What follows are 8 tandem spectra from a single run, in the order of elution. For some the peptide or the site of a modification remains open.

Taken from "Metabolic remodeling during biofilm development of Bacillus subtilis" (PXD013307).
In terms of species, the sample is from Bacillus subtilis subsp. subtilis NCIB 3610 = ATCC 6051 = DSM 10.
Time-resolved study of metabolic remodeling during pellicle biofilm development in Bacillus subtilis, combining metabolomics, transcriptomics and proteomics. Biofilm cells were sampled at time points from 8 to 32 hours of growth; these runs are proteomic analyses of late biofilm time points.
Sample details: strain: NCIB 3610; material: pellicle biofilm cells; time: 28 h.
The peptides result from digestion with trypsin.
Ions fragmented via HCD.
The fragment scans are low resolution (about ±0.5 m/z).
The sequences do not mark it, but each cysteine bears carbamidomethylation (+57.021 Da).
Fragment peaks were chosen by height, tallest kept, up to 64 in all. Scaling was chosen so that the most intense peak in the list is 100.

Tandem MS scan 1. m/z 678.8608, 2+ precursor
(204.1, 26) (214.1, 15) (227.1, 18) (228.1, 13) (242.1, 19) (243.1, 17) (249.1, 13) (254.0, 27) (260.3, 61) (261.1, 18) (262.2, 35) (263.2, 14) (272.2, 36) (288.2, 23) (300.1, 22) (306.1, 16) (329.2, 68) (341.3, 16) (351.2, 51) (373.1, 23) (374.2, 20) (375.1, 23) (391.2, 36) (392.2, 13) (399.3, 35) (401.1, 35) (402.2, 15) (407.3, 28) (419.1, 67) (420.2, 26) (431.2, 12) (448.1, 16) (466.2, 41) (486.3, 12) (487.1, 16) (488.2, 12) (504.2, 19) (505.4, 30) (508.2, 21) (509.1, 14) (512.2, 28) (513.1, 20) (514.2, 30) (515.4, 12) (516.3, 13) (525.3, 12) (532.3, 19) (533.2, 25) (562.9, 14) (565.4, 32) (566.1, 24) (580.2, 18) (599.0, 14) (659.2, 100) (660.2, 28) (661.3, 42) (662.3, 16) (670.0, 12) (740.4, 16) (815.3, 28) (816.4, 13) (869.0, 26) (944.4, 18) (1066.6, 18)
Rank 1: VAELEGVPGASATR
Certainty: uncertain, 60%
Precursor neutral mass: 1355.707 Da
Identified fragments: 505.4 = y(5); 659.2 = y(7); 815.3 = y(9); 944.4 = y(10); 300.1 = b(3); 599.0 = b(6); 487.1 = y(5)-H2O; 272.2 = a(3); 514.2 = a(5); 670.0 = prec-H2O++; 660.2 = y(7) isotope; 816.4 = y(9) isotope

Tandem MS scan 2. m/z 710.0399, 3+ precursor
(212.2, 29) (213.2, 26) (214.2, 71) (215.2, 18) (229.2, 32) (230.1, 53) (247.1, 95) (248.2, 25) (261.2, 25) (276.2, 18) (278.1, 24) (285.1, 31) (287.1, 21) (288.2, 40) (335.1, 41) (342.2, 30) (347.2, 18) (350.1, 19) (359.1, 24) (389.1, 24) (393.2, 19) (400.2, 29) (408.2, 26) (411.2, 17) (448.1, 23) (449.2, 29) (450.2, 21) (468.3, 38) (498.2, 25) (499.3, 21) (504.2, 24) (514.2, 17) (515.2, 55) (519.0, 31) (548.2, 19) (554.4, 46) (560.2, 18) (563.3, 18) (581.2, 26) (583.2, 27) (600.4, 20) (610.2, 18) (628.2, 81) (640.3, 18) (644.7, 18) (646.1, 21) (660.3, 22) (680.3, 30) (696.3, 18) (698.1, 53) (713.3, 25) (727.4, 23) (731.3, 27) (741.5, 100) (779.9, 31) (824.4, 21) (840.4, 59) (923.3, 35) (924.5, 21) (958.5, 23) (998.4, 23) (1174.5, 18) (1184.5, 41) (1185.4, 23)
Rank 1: unknown
Precursor neutral mass: 2127.098 Da

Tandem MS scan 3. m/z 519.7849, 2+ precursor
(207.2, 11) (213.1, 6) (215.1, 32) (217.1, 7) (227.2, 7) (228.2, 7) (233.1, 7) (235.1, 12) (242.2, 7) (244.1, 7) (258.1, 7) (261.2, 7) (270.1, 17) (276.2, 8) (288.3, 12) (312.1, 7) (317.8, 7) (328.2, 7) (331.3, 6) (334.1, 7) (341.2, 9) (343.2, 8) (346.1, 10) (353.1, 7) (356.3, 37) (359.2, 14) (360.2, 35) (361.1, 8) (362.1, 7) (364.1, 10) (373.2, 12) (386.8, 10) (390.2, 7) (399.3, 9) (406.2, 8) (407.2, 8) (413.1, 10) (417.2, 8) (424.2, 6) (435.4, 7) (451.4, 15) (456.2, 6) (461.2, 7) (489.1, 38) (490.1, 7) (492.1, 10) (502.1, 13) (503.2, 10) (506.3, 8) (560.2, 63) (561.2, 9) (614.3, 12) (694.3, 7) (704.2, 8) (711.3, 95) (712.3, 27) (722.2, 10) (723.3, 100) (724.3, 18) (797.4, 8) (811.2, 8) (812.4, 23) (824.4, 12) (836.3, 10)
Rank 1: DVIPYYIR
Certainty: favoured, 80%
Precursor neutral mass: 1037.555 Da
Identified fragments: 288.3 = y(2); 614.3 = y(4); 711.3 = y(5); 356.3 = y(5)++; 824.4 = y(6); 215.1 = b(2); 328.2 = b(3); 270.1 = y(2)-H2O; 694.3 = y(5)-NH3; 712.3 = y(5) isotope

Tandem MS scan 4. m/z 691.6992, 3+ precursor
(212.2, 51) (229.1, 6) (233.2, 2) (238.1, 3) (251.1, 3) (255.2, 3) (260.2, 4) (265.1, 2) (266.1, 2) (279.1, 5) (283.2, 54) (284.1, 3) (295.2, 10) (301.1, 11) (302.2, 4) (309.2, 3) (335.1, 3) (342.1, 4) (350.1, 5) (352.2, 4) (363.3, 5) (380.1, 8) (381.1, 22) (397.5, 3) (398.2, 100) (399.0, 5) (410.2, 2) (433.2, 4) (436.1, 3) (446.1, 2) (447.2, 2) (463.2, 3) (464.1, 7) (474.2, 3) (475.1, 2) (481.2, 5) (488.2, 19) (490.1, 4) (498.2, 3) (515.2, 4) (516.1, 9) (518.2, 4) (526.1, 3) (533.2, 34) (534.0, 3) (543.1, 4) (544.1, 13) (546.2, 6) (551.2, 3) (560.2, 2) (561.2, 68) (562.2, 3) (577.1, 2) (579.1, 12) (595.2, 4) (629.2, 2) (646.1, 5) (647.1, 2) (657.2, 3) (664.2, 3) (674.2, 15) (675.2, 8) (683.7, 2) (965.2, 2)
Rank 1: no peptide assigned
Precursor neutral mass: 2072.076 Da

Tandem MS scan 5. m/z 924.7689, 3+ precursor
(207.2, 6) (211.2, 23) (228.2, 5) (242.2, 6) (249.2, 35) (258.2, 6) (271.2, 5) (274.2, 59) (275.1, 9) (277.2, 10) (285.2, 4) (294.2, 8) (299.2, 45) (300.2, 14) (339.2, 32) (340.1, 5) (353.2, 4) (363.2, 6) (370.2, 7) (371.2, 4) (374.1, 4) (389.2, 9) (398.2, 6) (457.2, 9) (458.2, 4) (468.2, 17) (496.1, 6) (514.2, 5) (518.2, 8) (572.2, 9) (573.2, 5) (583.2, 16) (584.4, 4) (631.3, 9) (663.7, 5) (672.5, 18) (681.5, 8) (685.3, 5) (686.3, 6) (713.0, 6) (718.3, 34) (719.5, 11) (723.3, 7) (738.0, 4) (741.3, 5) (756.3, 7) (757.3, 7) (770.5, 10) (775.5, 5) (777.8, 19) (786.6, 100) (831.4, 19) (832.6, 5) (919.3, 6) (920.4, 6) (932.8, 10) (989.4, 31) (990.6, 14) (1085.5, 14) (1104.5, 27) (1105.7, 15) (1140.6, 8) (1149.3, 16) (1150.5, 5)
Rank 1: unassigned
Precursor neutral mass: 2771.285 Da

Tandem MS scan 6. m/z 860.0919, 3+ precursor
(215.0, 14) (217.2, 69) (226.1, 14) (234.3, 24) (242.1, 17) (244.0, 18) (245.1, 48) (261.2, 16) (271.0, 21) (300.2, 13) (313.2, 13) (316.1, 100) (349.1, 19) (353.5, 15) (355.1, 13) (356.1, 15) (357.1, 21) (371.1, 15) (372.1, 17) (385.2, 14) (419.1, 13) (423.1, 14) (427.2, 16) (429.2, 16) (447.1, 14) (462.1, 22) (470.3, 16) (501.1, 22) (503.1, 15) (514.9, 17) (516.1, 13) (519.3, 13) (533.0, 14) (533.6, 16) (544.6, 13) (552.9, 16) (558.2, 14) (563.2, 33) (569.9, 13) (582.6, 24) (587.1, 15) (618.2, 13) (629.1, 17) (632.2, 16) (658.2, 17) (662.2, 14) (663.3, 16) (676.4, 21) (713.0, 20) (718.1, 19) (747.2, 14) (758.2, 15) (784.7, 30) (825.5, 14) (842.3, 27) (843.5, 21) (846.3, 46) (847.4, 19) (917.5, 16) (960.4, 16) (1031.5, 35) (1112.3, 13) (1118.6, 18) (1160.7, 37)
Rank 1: not identified
Precursor neutral mass: 2577.254 Da

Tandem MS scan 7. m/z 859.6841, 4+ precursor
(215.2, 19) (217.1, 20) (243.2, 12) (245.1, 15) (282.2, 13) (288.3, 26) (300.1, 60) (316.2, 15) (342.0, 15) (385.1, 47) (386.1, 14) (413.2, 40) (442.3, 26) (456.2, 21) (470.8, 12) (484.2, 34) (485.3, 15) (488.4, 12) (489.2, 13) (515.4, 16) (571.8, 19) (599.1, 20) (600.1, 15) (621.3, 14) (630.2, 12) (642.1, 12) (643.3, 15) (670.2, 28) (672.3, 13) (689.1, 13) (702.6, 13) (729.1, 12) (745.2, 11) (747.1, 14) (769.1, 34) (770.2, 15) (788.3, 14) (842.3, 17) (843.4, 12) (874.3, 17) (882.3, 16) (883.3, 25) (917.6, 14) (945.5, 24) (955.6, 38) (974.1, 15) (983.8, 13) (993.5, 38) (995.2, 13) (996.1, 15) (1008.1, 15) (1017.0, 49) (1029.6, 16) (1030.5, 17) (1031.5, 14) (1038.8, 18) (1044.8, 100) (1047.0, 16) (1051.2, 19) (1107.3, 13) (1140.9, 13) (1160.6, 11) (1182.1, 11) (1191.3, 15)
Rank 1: PSDIADAVLFLVSGQAGHITMHNLCVDGGATLGV
Certainty: probable, 90%
Chemical formula: C149H239N41O48S2 | Monoisotopic mass: 3434.6963 Da | Bonds covered: 9 of 33 | Precursor neutral mass: 3434.707 Da
Identified fragments: 288.3 = y(3); 788.3 = y(9); 300.1 = b(3); 413.2 = b(4); 484.2 = b(5); 670.2 = b(7); 769.1 = b(8); 882.3 = b(9); 1029.6 = b(10); 385.1 = b(8)++ or a(4); 599.1 = b(6) or y(17)+++; 485.3 = b(5) isotope; 770.2 = b(8) isotope

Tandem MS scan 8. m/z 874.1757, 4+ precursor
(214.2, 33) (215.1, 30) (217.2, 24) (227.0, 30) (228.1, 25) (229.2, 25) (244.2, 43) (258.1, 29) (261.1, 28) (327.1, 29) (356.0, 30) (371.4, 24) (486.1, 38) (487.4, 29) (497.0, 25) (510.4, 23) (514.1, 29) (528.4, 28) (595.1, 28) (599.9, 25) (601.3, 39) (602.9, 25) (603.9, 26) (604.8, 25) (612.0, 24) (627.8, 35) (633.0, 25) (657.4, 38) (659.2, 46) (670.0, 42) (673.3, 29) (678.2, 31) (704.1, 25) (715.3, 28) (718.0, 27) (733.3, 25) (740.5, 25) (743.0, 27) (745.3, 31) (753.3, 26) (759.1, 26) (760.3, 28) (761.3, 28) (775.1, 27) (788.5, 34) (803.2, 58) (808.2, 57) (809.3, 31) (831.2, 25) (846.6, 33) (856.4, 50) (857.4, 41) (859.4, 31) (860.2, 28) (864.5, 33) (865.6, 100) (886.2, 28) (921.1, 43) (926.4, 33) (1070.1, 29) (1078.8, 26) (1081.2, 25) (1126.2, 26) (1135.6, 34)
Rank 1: no reliable match
Precursor neutral mass: 3492.674 Da